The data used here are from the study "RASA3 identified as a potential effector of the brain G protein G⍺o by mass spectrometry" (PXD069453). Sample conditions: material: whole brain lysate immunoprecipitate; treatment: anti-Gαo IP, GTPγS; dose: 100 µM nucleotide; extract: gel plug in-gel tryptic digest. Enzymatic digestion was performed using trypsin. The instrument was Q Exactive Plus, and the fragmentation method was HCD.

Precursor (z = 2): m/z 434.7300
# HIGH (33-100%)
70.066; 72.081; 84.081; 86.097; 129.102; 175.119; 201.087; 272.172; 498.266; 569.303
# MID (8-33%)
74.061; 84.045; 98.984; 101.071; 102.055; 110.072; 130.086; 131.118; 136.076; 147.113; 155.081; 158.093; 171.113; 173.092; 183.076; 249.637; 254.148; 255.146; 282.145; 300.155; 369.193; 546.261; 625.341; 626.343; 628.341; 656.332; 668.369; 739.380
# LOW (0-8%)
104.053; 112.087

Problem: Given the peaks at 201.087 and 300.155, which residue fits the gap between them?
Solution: Gap 99.068: valine (V), residue mass 99.068.

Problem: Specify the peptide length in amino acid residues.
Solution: Peptide length = 8 residues.

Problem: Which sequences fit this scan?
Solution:
  EAVAPEPR (confidence 99%)

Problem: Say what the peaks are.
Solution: 72.081: imm V, 498.266: y4, 272.172: y2, 175.119: y1, 569.303: y5, 70.066: imm P, 201.087: b2, 282.145: b3-H2O, 84.045: imm E-H2O, 173.092: a2, 249.637: y4++, 102.055: a1, 158.093: y1-NH3, 668.369: y6, 183.076: b2-H2O, 300.155: b3, 171.113: internal-AV, 255.146: y2-NH3, 112.087: imm R-NH3

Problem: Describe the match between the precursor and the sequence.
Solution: The theoretical m/z is 434.7298, which gives an error of +0.5 ppm.

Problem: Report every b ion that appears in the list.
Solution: b2 and b3.

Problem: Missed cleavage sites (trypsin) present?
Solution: None were missed.